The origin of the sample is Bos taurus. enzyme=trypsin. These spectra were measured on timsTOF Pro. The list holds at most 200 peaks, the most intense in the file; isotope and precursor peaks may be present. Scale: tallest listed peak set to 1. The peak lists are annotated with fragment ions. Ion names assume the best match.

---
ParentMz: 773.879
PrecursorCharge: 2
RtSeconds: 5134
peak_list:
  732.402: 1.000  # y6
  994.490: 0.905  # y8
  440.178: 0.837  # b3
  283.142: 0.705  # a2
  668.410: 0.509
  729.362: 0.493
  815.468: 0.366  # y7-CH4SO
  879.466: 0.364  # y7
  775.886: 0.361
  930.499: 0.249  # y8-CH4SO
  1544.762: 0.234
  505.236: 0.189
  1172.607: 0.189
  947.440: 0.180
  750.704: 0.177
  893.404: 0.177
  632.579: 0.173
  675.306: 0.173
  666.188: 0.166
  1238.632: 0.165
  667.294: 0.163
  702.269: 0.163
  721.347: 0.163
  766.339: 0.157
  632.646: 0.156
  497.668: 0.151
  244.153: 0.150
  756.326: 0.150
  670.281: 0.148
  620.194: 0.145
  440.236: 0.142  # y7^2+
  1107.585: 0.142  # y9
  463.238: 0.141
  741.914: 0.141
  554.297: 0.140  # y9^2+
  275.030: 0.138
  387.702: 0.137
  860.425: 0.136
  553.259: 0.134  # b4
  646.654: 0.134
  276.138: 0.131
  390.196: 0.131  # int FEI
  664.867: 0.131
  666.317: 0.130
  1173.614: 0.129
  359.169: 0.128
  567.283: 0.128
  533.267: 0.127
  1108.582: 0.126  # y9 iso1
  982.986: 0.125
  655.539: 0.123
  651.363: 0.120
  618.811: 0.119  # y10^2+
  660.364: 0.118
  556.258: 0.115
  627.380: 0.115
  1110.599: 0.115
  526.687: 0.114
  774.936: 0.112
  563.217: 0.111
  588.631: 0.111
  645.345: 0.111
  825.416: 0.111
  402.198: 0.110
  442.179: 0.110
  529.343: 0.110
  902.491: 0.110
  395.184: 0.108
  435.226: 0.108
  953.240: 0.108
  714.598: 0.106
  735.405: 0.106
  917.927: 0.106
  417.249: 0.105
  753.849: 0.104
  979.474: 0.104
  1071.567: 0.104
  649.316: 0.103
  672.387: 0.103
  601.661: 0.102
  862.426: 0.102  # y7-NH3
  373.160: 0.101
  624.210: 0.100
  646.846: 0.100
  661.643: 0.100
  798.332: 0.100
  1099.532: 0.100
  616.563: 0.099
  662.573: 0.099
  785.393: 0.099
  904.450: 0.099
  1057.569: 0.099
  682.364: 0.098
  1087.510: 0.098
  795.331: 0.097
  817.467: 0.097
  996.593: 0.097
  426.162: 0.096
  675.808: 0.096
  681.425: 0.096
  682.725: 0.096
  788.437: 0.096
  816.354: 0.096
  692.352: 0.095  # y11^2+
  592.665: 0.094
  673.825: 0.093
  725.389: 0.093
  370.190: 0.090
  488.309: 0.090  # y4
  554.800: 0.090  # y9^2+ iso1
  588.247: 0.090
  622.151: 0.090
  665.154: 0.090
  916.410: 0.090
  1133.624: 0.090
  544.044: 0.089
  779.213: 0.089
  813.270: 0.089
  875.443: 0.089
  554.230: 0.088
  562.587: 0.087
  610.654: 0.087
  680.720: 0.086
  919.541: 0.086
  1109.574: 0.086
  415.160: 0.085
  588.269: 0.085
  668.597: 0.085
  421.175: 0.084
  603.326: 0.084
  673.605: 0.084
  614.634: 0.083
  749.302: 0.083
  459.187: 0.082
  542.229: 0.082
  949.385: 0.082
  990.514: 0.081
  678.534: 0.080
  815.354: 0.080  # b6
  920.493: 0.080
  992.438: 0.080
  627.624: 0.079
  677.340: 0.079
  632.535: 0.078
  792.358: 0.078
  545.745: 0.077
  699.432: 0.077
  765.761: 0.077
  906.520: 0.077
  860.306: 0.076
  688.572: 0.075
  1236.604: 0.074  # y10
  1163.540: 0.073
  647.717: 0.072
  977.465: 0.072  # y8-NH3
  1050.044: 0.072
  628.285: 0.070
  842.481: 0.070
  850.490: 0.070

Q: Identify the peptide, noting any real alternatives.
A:
* YFEIDFPM(ox)IVTR (0.99)

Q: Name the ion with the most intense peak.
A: The peak at m/z 732.402 belongs to y6, i.e. the last 6 residues (PMIVTR), charge 1+.